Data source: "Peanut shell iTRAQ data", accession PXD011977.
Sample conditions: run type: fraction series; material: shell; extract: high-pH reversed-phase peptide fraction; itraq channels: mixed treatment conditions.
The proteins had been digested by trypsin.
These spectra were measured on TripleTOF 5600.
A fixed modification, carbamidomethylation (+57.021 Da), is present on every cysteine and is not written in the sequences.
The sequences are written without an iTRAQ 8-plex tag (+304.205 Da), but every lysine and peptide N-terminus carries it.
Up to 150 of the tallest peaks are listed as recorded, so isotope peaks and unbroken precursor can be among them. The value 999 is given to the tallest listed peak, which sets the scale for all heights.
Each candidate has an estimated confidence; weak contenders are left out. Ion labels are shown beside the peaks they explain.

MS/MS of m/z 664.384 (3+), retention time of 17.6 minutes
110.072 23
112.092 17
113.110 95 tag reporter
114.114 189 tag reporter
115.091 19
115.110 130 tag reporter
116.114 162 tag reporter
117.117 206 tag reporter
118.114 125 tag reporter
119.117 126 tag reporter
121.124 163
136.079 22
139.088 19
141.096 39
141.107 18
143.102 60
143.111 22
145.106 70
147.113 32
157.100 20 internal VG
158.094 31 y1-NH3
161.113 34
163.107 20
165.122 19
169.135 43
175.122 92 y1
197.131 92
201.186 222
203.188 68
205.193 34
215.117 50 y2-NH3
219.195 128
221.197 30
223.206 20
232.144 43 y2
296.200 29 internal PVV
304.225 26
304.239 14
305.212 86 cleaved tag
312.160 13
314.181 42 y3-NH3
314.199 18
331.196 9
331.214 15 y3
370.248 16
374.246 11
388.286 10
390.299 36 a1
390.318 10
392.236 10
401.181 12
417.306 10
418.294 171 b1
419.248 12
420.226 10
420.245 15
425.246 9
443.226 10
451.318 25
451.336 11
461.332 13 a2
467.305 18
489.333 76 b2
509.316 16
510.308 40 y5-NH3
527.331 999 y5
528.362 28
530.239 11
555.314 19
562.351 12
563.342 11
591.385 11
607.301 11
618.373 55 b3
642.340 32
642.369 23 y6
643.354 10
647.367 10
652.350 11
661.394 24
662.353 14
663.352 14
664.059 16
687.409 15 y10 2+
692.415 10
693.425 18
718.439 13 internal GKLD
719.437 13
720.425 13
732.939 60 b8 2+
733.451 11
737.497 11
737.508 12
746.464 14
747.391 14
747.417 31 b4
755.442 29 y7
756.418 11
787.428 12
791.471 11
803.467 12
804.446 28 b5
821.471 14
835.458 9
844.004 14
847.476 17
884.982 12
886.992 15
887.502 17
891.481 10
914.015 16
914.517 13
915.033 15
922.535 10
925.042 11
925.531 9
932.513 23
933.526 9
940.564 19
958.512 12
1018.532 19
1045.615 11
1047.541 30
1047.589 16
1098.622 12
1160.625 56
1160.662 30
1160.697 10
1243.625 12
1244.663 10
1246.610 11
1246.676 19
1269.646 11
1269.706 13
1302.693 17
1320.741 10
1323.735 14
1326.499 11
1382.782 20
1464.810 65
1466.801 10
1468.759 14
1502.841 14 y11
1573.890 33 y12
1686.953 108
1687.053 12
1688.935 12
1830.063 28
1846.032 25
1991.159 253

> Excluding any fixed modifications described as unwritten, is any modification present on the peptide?
The answer is no.

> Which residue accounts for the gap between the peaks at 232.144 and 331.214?
The gap comes to 99.070. The residue that fits is valine (V), residue mass 99.068.

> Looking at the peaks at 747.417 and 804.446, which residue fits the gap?
The residue mass of glycine (G) is 57.021, which matches the gap of 57.029.

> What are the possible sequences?
#1 LAEEGKLDPVVGR (confidence 0.99)